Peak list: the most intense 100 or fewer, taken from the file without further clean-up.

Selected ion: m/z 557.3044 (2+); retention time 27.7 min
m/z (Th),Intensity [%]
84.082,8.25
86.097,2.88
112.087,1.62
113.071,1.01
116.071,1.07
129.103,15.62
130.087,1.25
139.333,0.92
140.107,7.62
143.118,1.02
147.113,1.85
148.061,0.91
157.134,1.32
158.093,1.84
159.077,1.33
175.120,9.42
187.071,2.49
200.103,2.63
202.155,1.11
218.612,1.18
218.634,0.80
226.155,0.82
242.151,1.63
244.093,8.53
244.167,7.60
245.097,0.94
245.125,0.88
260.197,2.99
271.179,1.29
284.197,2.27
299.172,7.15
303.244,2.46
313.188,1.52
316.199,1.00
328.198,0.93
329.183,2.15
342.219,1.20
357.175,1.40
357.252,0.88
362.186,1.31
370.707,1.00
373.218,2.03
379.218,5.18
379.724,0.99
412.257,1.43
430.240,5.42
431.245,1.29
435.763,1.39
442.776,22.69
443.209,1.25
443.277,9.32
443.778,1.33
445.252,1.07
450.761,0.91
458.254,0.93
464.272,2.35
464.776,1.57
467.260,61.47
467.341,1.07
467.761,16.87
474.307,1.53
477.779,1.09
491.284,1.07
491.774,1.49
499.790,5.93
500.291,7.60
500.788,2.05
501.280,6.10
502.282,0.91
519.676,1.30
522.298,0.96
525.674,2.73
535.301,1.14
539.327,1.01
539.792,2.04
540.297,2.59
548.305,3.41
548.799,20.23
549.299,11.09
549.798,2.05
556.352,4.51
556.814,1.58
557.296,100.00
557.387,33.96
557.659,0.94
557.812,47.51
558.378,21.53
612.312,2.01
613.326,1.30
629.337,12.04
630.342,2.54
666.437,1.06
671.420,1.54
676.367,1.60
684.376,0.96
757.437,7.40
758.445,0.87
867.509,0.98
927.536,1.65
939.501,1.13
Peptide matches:
#1 DAGLKQAPASR (confidence 99%)
Modifications: none | Monoisotopic mass: 1112.5938 Da | Precursor mass error: +0.4 ppm | Intensity explained: 36% | Bonds covered: 8 of 10 | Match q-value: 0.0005 | Taxon: Homo sapiens | Stretches of unproven order: P8-S10
Fragment annotation: 175.120 is y_1 | 430.240 is y_4 | 501.280 is y_5 | 629.337 is y_6 | 757.437 is y_7 | 379.218 is y_7²⁺ | 435.763 is y_8²⁺ | 927.536 is y_9 | 464.272 is y_9²⁺ | 499.790 is y_10²⁺ | 187.071 is b_2 | 244.093 is b_3 | 357.175 is b_4 | 613.326 is b_6 | 684.376 is b_7 | 939.501 is b_10 | 158.093 is y_1-NH3 | 245.125 is y_2-NH3 | 612.312 is y_6-NH3 | 370.707 is y_7-NH3²⁺ | 491.284 is y_10-NH3²⁺ | 467.260 is b_5-H2O | 159.077 is a_2 | 329.183 is a_4 | 548.305 is prec-H2O²⁺ | 548.799 is prec-NH3²⁺ | 200.103 is int(QA) | 242.151 is int(AGL) | 328.198 is int(KQA) | 84.082 is immonium K-NH3 | 86.097 is immonium L/I | 112.087 is immonium R-NH3 | 245.097 is b_3 M+1 | 431.245 is y_4 M+1 | 464.776 is y_9²⁺ M+1 | 502.282 is y_5 M+1 | 549.299 is prec-NH3²⁺ M+1 | 549.798 is prec-NH3²⁺ M+2 | 630.342 is y_6 M+1 | 758.445 is y_7 M+1

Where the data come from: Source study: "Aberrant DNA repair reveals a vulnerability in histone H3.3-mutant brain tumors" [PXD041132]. Sample organism: Homo sapiens. The sample: strain: U2OS; material: cells (histone gel bands from total extract). The proteins were cleaved with trypsin. These are HCD spectra acquired on Q Exactive HF.